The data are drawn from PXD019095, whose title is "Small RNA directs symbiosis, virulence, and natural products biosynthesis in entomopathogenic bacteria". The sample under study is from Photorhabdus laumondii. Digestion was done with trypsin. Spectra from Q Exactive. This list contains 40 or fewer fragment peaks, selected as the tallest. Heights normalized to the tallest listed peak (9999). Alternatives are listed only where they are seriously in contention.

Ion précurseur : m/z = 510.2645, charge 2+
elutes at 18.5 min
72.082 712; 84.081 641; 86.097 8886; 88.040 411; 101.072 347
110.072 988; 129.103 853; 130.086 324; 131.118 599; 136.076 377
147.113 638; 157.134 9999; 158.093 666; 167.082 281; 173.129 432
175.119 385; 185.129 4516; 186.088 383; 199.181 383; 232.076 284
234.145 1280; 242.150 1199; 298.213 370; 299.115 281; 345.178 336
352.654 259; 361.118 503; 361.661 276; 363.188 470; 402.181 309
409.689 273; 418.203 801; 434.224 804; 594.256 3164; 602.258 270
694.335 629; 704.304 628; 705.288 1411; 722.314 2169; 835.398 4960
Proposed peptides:
  AILQC[Carbamidomethyl]AESK (0.99)
Modified residues: carbamidomethylation on C5 | Precursor mass error: +2.7 ppm | Share of listed intensity explained: 87% | Backbone bonds with an ion: 7 of 8 | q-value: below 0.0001 | Species: Photorhabdus laumondii | Precursor neutral mass: 1018.514 Da
Identified fragments: {"imm. K-NH3": 84.08, "imm. L/I": 86.10, "imm. Q": 101.07, "y1-H2O": 129.10, "y1-NH3": 130.09, "y1": 147.11, "a2": 157.13, "b2": 185.13, "int(C[Carbamidomethyl]A)": 232.08, "y2": 234.15, "int(LQ)": 242.15, "b3": 298.21, "y3-H2O": 345.18, "y6-H2O^2+": 352.65, "int(C[Carbamidomethyl]AE)": 361.12, "y6^2+": 361.66, "y3": 363.19, "int(LQC[Carbamidomethyl])": 402.18, "y7-NH3^2+": 409.69, "y7^2+": 418.20, "y4": 434.22, "y5": 594.26, "y6-H2O": 704.30, "y6-NH3": 705.29, "y6": 722.31, "y7": 835.40}